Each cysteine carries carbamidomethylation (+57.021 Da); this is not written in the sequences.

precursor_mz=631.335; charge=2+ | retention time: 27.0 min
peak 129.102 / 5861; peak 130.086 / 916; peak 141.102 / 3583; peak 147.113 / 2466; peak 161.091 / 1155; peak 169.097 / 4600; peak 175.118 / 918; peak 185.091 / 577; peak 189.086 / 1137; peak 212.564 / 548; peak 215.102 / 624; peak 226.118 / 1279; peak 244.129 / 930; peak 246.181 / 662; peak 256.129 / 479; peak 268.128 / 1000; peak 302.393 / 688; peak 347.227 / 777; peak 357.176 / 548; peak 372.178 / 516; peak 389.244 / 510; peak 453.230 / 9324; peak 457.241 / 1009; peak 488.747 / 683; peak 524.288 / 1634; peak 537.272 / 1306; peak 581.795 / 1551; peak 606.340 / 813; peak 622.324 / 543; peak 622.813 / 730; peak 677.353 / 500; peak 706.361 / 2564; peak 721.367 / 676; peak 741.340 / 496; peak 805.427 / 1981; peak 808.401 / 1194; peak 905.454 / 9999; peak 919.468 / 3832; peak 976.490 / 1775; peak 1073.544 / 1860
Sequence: VDKNVTEETVK
Chance of being right: 0.99
Mods: none
Elemental formula: C53H92N14O21
Calculated mass: 1260.6561 Da
Cleavages seen: 8 of 10
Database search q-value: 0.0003
From protein: Phosphatidylinositol 3,4,5-trisphosphate-dependent Rac exchanger 2 protein (Prex2, Q3LAC4)
Species: Mus musculus
Precursor neutral mass: 1260.655 Da
Order not shown by the fragments: T6-E8
Annotation:
  147.113 y1
  246.181 y2
  347.227 y3
  706.361 y6
  805.427 y7
  919.468 y8
  524.288 y9(2+)
  581.795 y10(2+)
  215.102 b2
  457.241 b4
  129.102 y1-H2O
  130.086 y1-NH3
  622.324 precursor-H2O(2+)
Likely also present: TSPAPSDSATTVK/2 at m/z 631.32, with b2 189.086, b4 357.176, y6 606.340, y7 721.367, y8 808.401, y9 905.454, y10 976.490, y11 1073.544

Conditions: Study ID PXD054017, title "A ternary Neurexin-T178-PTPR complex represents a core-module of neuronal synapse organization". Species listed for the study: Mus musculus and Rattus norvegicus. Sample details: material: brain membrane fraction; treatment: none (input membranes); method: Q Exactive HF-X, HCD top25. The protein sample was treated with trypsin for digestion. Acquired with HCD fragmentation.